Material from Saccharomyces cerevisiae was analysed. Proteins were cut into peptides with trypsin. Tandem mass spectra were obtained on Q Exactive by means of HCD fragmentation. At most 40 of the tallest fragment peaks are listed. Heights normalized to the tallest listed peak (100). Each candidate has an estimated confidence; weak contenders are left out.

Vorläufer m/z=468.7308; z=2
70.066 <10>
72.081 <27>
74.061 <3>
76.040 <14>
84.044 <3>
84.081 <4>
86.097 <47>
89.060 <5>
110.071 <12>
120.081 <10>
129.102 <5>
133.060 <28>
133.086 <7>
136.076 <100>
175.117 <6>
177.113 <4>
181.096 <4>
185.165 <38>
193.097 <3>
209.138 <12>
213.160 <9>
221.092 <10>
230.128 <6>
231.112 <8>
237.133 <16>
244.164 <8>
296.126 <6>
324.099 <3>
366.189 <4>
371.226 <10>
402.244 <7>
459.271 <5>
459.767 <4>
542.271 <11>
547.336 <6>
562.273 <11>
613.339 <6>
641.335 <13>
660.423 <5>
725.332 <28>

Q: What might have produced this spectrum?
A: HVFTGVYGG
Match confidence: 0.99

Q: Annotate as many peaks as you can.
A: y1 at 76.040 | y2 at 133.060 | y3 at 296.126 | b2 at 237.133 | b5 at 542.271 | b6 at 641.335 | b3-18 at 366.189 | a2 at 209.138 | a6 at 613.339 | YG-28 internal at 193.097 | YG internal at 221.092 | V immonium at 72.081 | T immonium at 74.061 | H immonium at 110.071 | F immonium at 120.081 | Y immonium at 136.076